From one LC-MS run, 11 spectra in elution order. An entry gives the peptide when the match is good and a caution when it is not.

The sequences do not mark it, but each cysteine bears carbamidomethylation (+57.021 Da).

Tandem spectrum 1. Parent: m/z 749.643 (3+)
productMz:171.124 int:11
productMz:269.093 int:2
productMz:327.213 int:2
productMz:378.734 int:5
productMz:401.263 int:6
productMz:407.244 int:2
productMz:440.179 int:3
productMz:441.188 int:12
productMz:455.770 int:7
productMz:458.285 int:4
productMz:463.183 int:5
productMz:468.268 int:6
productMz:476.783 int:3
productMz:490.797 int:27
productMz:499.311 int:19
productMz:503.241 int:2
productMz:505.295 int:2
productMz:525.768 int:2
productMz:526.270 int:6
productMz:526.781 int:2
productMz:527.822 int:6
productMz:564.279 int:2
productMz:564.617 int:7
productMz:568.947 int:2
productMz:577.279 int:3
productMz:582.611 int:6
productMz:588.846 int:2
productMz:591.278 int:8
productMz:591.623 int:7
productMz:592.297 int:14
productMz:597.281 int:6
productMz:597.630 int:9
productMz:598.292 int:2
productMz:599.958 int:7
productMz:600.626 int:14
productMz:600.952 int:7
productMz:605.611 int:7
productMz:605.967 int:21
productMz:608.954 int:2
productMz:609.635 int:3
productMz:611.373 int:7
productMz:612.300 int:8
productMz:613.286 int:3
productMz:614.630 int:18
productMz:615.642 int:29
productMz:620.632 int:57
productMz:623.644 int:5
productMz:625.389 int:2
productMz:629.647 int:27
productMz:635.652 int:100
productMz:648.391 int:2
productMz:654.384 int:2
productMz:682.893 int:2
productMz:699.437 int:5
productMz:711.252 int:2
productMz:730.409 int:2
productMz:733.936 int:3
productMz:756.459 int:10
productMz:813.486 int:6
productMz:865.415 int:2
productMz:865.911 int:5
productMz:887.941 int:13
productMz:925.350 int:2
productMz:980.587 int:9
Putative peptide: unidentified

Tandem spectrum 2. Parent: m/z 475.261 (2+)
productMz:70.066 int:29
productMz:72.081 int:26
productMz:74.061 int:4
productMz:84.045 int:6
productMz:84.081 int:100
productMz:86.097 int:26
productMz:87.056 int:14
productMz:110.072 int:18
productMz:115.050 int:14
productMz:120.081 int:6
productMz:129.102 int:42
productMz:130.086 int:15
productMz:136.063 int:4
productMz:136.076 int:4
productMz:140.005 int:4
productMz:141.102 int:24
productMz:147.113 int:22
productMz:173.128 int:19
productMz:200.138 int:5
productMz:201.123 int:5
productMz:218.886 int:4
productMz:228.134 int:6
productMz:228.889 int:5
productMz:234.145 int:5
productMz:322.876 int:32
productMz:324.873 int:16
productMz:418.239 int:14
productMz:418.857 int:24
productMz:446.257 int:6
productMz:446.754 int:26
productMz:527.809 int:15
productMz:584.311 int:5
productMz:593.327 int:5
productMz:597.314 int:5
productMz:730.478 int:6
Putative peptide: no reliable match

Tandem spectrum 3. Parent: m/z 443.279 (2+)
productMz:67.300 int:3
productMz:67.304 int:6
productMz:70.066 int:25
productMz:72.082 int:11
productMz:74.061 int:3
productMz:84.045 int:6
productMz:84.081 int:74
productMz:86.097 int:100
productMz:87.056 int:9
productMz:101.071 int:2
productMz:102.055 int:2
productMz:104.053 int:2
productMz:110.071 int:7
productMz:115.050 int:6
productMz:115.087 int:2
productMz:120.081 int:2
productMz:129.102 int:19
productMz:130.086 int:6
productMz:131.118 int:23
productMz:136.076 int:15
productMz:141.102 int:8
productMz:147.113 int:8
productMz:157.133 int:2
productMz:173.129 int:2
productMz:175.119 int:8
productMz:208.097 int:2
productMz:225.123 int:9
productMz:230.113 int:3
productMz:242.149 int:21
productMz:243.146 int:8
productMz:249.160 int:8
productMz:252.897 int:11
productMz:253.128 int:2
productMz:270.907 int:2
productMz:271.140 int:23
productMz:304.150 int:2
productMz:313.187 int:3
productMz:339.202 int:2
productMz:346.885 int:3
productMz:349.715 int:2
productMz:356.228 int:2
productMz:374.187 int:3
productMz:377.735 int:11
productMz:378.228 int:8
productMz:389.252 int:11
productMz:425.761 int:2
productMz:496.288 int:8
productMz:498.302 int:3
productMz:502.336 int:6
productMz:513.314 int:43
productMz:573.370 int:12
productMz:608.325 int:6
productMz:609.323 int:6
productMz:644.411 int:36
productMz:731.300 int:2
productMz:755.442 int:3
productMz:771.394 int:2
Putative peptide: LQAALK[GG]K
P(correct): 0.80
Other contenders: -
Identified fragments: imm. L/I at 86.097; imm. K-NH3 at 84.081; y5+ at 644.411; internal-QAA at 271.140; b2+ at 242.149; y1-H2O+ at 129.102; y4+ at 573.370; y2+ at 389.252; b2-NH3+ at 225.123; y6-NH3++ at 378.228; y1+ at 147.113; imm. Q-NH3 at 84.045; y1-NH3+ at 130.086; y3+ at 502.336; y6-NH3+ at 755.442; internal-AALK[GG] at 498.302; b3+ at 313.187; imm. Q at 101.071

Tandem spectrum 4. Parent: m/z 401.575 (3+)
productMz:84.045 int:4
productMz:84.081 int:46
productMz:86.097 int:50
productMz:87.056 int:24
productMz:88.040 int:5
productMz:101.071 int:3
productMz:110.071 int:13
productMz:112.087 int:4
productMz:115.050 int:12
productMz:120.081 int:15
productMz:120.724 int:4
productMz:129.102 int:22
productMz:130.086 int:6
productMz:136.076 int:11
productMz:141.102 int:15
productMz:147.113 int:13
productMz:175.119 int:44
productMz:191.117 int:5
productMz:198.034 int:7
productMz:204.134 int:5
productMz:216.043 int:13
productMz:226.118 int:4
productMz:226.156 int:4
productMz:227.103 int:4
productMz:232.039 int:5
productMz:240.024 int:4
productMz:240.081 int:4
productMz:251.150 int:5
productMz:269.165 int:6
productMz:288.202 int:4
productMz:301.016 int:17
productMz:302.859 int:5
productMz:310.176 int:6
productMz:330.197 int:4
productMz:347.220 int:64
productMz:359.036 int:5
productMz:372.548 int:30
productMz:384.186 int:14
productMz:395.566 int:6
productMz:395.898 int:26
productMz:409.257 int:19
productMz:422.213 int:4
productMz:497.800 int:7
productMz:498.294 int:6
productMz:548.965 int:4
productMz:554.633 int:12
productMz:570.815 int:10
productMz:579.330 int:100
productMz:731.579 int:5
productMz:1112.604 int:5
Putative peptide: KPK[GG]RYQLR
P(correct): 0.30
Other contenders: K[GG]PKRYQLR (0.10)
Identified fragments for the first candidate: y4+ at 579.330; imm. L/I at 86.097; imm. K-NH3 at 84.081; y1+ at 175.119; p-NH3+++ at 395.898; imm. Y at 136.076; p-H2O+++ at 395.566; b2+ at 226.156; imm. Q-NH3 at 84.045; imm. R-NH3 at 112.087; y2+ at 288.202; imm. Q at 101.071

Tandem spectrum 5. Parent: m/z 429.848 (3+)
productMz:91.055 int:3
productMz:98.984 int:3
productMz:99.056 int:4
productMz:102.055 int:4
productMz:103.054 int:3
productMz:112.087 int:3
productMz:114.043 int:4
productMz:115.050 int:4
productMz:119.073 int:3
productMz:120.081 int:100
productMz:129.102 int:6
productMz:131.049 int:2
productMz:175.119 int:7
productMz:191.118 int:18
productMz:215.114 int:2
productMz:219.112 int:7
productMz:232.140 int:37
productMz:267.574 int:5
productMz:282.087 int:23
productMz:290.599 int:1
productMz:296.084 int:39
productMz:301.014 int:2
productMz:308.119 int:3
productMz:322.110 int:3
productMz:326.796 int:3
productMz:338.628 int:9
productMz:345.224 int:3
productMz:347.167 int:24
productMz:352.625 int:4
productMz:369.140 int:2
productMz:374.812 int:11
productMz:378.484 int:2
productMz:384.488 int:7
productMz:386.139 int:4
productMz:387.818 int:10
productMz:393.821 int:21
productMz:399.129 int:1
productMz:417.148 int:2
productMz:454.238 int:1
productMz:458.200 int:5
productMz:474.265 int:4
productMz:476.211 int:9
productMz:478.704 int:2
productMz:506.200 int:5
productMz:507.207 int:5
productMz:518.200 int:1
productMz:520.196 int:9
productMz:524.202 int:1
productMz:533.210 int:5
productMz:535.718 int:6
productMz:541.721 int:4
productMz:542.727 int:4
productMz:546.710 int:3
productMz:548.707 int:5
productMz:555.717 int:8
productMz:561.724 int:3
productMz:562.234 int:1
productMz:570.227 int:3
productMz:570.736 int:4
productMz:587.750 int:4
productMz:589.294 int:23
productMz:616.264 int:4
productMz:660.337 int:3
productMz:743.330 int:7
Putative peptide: unidentified

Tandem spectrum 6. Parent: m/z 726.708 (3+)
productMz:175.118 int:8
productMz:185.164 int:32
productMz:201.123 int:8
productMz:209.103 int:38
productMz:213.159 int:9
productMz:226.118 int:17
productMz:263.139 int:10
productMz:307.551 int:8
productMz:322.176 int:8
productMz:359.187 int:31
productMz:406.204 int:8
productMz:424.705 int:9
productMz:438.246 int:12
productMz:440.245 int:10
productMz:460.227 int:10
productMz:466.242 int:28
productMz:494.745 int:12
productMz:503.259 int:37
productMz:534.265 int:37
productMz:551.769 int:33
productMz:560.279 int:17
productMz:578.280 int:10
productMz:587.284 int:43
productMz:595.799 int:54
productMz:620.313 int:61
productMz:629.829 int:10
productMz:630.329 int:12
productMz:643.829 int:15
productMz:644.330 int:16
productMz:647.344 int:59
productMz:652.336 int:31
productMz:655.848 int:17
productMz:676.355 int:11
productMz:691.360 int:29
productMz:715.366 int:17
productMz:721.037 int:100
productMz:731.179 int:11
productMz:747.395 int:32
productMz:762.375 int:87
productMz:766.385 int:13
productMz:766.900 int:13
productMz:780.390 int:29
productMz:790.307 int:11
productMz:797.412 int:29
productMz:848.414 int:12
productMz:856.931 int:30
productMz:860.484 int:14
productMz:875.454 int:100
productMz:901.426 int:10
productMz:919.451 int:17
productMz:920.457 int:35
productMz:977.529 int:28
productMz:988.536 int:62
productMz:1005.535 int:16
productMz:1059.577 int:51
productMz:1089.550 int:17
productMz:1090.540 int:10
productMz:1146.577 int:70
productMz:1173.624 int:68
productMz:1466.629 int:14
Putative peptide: AHSGLPGPMALGNDLADK[GG]ATK
P(correct): 0.85
Other contenders: -
Theoretical neutral mass: 2177.0899 Da | Matched intensity: 31% | Cleavages seen: 11 of 20
Identified fragments: p-NH3+++ at 721.037; y10+ at 1146.577; b7+ at 620.313; b2+ at 209.103; y6+ at 747.395; b8++ at 359.187; y16++ at 856.931; b5+ at 466.242; b10+ at 919.451; b12+ at 1089.550; y7+ at 860.484; a5+ at 438.246; b9+ at 848.414; y11++ at 630.329; y5+ at 676.355; b10-H2O+ at 901.426; b10++ at 460.227; b9++ at 424.705

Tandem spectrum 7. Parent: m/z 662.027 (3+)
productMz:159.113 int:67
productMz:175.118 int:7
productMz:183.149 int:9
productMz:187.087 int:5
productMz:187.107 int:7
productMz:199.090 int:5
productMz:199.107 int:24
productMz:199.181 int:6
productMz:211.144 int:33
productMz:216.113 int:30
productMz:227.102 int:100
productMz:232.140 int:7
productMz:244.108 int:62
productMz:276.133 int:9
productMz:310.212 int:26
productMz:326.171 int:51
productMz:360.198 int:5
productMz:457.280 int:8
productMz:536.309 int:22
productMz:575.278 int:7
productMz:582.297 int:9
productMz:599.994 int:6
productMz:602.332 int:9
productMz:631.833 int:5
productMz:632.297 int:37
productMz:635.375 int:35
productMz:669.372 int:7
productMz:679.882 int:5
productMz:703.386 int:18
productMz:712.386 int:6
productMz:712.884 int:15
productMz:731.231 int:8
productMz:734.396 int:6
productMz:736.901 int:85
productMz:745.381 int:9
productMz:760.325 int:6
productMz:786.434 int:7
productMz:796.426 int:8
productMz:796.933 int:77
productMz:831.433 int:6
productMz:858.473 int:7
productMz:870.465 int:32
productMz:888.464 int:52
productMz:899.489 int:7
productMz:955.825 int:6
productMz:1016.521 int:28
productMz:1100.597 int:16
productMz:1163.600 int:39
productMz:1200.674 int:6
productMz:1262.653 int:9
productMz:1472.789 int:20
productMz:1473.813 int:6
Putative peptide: unassigned

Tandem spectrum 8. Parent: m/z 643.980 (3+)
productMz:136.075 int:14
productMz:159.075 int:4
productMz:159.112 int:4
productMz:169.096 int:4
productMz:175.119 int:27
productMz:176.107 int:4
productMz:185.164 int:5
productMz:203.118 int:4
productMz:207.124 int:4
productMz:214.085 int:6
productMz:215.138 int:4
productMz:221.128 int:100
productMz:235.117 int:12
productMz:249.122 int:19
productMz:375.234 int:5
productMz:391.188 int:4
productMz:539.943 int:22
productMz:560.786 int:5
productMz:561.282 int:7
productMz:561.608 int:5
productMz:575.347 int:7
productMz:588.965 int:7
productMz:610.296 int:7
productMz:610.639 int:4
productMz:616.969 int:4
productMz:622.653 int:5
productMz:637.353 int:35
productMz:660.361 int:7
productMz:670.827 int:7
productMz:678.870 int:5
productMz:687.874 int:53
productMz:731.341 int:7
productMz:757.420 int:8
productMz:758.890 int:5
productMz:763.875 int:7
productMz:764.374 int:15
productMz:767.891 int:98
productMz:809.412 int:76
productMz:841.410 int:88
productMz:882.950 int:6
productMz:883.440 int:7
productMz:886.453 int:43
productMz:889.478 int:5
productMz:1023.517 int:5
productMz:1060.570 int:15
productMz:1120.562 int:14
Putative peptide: none found

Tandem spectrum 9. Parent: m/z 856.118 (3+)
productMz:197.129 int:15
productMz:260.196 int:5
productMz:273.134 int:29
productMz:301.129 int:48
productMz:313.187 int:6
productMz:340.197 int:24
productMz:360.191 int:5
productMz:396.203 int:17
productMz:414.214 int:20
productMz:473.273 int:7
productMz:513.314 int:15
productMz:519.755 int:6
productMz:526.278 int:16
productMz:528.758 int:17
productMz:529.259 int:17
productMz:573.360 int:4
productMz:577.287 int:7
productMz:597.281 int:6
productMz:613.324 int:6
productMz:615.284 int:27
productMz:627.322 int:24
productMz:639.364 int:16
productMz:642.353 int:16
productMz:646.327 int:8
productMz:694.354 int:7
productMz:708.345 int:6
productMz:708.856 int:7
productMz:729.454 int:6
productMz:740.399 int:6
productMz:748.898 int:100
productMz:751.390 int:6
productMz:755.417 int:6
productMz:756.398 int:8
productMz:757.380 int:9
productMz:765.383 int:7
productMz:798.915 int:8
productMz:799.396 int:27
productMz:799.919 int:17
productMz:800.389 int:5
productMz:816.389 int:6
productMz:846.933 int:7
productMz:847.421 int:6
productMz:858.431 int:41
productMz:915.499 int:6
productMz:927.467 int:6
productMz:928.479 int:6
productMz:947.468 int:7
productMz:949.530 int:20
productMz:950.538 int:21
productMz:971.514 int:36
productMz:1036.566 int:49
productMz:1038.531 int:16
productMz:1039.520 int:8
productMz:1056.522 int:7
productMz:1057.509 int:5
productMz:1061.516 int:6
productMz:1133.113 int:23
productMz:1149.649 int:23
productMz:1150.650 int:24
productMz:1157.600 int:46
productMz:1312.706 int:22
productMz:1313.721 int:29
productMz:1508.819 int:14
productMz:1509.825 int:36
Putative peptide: no peptide assigned

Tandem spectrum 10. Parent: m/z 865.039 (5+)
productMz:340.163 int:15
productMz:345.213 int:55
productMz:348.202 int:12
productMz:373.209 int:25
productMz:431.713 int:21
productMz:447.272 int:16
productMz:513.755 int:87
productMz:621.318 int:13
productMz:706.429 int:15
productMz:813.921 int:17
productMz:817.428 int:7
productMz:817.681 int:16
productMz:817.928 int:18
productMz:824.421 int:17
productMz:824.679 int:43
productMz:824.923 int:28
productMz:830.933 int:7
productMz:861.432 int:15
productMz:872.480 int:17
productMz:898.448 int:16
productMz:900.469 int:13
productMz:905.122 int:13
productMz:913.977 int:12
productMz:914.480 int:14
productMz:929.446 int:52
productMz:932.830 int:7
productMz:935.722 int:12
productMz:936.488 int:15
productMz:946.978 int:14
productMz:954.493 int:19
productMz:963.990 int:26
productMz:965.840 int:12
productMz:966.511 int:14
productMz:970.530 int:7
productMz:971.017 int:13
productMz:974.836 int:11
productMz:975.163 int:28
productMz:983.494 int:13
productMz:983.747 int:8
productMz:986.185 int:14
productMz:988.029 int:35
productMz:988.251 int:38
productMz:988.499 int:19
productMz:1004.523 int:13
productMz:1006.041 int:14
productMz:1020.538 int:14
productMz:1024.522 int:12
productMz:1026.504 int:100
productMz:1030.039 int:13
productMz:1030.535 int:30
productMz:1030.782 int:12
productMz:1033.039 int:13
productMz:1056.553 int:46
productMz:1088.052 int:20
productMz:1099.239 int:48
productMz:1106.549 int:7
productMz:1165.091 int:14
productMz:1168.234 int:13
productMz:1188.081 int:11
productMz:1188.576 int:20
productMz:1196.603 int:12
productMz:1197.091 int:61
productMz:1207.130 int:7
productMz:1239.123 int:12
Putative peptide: unidentified

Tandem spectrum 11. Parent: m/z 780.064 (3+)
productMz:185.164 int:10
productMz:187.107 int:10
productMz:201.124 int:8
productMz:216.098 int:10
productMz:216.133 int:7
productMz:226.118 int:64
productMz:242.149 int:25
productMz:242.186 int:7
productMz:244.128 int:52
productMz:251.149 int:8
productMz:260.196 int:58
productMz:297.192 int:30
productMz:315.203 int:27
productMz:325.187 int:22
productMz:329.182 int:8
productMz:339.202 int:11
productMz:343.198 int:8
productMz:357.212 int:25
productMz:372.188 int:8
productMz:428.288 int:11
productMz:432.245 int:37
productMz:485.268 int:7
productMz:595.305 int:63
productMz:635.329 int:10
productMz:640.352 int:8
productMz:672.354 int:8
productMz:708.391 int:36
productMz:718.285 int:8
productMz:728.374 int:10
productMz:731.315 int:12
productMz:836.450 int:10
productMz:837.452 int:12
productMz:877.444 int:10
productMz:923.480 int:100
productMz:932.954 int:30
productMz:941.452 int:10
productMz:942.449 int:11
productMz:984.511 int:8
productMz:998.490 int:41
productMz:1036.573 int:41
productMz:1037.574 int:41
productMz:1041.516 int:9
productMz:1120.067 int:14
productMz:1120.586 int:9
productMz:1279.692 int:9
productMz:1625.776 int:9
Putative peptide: no reliable match

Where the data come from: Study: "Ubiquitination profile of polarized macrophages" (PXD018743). In terms of species, the sample is from Mus musculus. Conditions of this sample: material: macrophages; treatment: lipopolysaccharide; extract: K-ε-GG ubiquitin remnant peptide enrichment. The proteins were cleaved with trypsin. For these measurements the instrument was Q Exactive and fragmentation was done by HCD.